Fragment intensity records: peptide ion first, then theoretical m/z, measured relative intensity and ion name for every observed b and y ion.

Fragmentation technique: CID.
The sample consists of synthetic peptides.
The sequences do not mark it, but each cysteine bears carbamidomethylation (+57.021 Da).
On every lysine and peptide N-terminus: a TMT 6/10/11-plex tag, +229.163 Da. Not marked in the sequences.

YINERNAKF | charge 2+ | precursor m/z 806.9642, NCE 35
393.234  0.18 <b1>
432.766  0.07 <y5^2>
497.288  0.01 <y6^2>
506.318  0.10 <b2>
523.344  0.11 <y2>
545.796  0.05 <b7^2>
554.309  0.03 <y7^2>
594.381  0.09 <y3>
610.851  0.03 <y8^2>
620.361  0.11 <b3>
708.424  0.15 <y4>
724.425  1.00 <b8^2>
749.403  0.29 <b4>
864.525  0.31 <y5>
905.504  0.09 <b5>
993.568  0.06 <y6>
1019.547  0.05 <b6>
1090.584  0.12 <b7>
1107.611  0.16 <y7>
1220.695  0.12 <y8>

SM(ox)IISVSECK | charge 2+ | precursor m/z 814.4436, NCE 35
317.202  0.19 <b1>
376.276  0.22 <y1>
464.238  0.18 <b2>
469.744  0.02 <y6^2>
536.306  0.62 <y2>
577.322  0.24 <b3>
582.828  0.04 <y8^2>
665.349  0.21 <y3>
690.406  0.44 <b4>
752.381  0.89 <y4>
777.438  0.17 <b5>
851.449  0.29 <y5>
876.506  0.25 <b6>
938.481  1.00 <y6>
963.538  0.12 <b7>
1051.566  0.55 <y7>
1092.581  0.20 <b8>
1164.650  0.24 <y8>
1252.611  0.09 <b9>
1311.685  0.08 <y9>

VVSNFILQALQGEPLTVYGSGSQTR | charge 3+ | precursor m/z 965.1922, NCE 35
329.239  0.04 <b1>
404.225  0.02 <y3>
428.307  0.07 <b2>
477.736  0.05 <y9^2>
491.257  0.04 <y4>
515.339  0.04 <b3>
528.259  0.03 <y10^2>
548.279  0.11 <y5>
629.382  0.04 <b4>
633.328  0.23 <y12^2>
635.311  0.09 <y6>
692.332  0.30 <y7>
697.849  0.05 <y13^2>
726.360  0.03 <y14^2>
776.450  0.66 <b5>
790.389  0.05 <y15^2>
846.931  0.04 <y16^2>
855.396  0.45 <y8>
882.450  0.08 <y17^2>
889.534  1.00 <b6>
946.479  0.29 <y18^2>
954.464  0.13 <y9>
1002.619  0.10 <b7>
1003.021  0.10 <y19^2>
1055.512  0.20 <y10>
1059.563  0.05 <y20^2>
1130.677  0.18 <b8>
1133.097  0.02 <y21^2>
1168.596  0.04 <y11>
1190.119  0.01 <y22^2>
1201.714  0.11 <b9>
1233.635  0.02 <y23^2>
1265.648  0.53 <y12>
1283.169  0.03 <y24^2>
1314.798  0.15 <b10>
1394.691  0.05 <y13>
1442.857  0.12 <b11>
1451.713  0.13 <y14>
1499.878  0.02 <b12>
1579.771  0.03 <y15>
1628.921  0.21 <b13>
1692.855  0.02 <y16>

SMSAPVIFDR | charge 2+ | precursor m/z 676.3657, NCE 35
290.146  0.04 <y2>
317.202  0.24 <b1>
373.713  0.01 <y6^2>
437.214  0.06 <y3>
448.243  0.20 <b2>
518.268  0.03 <y9^2>
535.275  0.36 <b3>
550.298  0.10 <y4>
606.312  0.83 <b4>
649.367  0.19 <y5>
703.365  0.08 <b5>
746.420  0.46 <y6>
802.433  0.73 <b6>
817.457  0.20 <y7>
904.489  0.34 <y8>
915.517  0.56 <b7>
1035.529  0.32 <y9>
1062.586  0.12 <b8>
1177.612  1.00 <b9>

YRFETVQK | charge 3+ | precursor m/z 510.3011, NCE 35
188.642  0.03 <y1^2>
252.671  0.03 <y2^2>
275.171  0.27 <b2^2>
348.705  0.10 <b3^2>
376.276  0.77 <y1>
393.234  0.10 <b1>
413.226  1.00 <b4^2>
417.250  0.03 <y5^2>
463.750  0.43 <b5^2>
490.784  0.13 <y6^2>
513.284  0.03 <b6^2>
549.335  0.03 <b2>
568.835  0.10 <y7^2>
577.314  0.40 <b7^2>
603.403  0.43 <y3>
704.450  0.53 <y4>
825.446  0.03 <b4>
833.493  0.07 <y5>
926.493  0.03 <b5>
980.561  0.07 <y6>
1025.562  0.07 <b6>
1153.620  0.03 <b7>

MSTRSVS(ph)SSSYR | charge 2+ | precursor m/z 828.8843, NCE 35
338.182  0.14 <y2>
361.211  0.13 <b1>
383.642  0.03 <y6^2>
425.214  0.17 <y3>
433.176  0.01 <y7^2>
446.250  0.12 <b6^2>
448.243  0.04 <b2>
476.692  0.05 <y8^2>
512.246  0.26 <y4>
549.290  0.03 <b3>
554.743  0.06 <y9^2>
573.265  0.01 <b8^2>
599.278  1.00 <y5>
605.267  0.02 <y10^2>
616.781  0.05 <b9^2>
648.783  0.07 <y11^2>
660.297  0.06 <b10^2>
705.392  0.49 <b4>
741.828  0.44 <b11^2>
766.277  0.81 <y6>
792.424  0.25 <b5>
865.345  0.04 <y7>
891.492  0.28 <b6>
952.377  0.17 <y8>
1058.490  0.06 <b7>
1108.478  0.06 <y9>
1145.522  0.05 <b8>
1209.526  0.06 <y10>
1232.554  0.01 <b9>
1296.558  0.10 <y11>
1482.650  0.50 <b11>

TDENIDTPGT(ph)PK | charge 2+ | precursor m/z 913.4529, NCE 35
331.218  0.01 <b1>
376.276  0.12 <y1>
446.245  0.10 <b2>
455.236  0.01 <y6^2>
473.328  1.00 <y2>
512.749  0.01 <y7^2>
575.287  0.04 <b3>
654.343  0.01 <y3>
689.330  0.06 <b4>
711.364  0.07 <y4>
802.414  0.09 <b5>
808.417  0.14 <y5>
917.441  0.17 <b6>
1018.489  0.22 <b7>
1024.491  0.02 <y7>
1172.563  0.02 <b9>
1251.618  0.01 <y9>
1353.577  0.03 <b10>
1380.661  0.02 <y10>
1450.630  0.01 <b11>

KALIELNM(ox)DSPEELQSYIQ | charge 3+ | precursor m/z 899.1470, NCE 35
260.160  0.03 <y2>
386.278  0.02 <b3^2>
423.224  0.02 <y3>
442.820  0.03 <b4^2>
507.342  0.04 <b5^2>
510.256  0.05 <y4>
563.884  0.10 <b6^2>
587.428  0.02 <b1>
620.905  0.06 <b7^2>
638.314  0.05 <y5>
694.423  0.05 <b8^2>
751.398  0.05 <y6>
771.549  0.02 <b3>
795.452  0.43 <b10^2>
843.979  0.09 <b11^2>
880.441  0.06 <y7>
884.633  0.03 <b4>
908.500  0.06 <b12^2>
973.021  0.41 <b13^2>
1009.484  0.01 <y8>
1029.563  0.47 <b14^2>
1093.593  0.58 <b15^2>
1106.536  0.11 <y9>
1126.760  0.02 <b6>
1137.109  0.28 <b16^2>
1193.568  0.03 <y10>
1218.640  1.00 <b17^2>
1275.182  0.95 <b18^2>
1308.595  0.01 <y11>
1502.865  0.01 <b9>
1569.674  0.01 <y13>

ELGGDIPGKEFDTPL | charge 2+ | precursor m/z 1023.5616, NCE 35
359.213  0.05 <b1>
472.297  0.04 <b2>
529.318  0.03 <b3>
586.340  0.02 <b4>
616.840  0.01 <y9^2>
663.395  0.04 <b9^2>
701.367  0.44 <b5>
727.916  0.02 <b10^2>
730.895  0.01 <y11^2>
787.917  0.04 <y13^2>
801.451  0.10 <b11^2>
814.451  0.14 <b6>
844.459  0.01 <y14^2>
858.964  1.00 <b12^2>
909.488  0.24 <b13^2>
958.014  0.05 <b14^2>
968.525  0.04 <b8>
1135.620  0.07 <y8>
1232.672  0.10 <y9>
1345.756  0.06 <y10>

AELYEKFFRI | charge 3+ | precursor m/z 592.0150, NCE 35
430.250  0.40 <b2>
470.303  1.00 <y5^2>
534.824  0.80 <y6^2>
543.334  0.40 <b3>
582.340  0.40 <y4>
596.853  0.40 <b6^2>
616.355  0.40 <y7^2>
670.387  1.00 <b7^2>
672.898  0.80 <y8^2>
737.419  0.40 <y9^2>
743.921  0.60 <b8^2>
835.440  0.40 <b5>

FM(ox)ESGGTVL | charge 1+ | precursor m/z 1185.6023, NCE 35
377.239  0.05 <b1>
524.274  0.04 <b2>
653.317  0.14 <b3>
740.349  0.11 <b4>
797.370  0.08 <b5>
809.371  0.01 <y8>
854.392  0.11 <b6>
955.439  0.48 <b7>
1054.508  1.00 <b8>

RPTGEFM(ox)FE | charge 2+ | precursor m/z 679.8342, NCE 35
295.129  0.26 <y2>
385.722  0.32 <b5^2>
386.271  0.32 <b1>
442.164  0.08 <y3>
459.256  0.29 <b6^2>
483.324  0.03 <b2>
532.773  1.00 <b7^2>
584.372  0.09 <b3>
589.233  0.08 <y4>
606.308  1.00 <b8^2>
641.393  0.08 <b4>
718.275  0.02 <y5>
770.436  0.28 <b5>
775.297  0.02 <y6>
917.504  0.20 <b6>
973.397  0.22 <y8>
1064.540  0.20 <b7>
1211.608  0.02 <b8>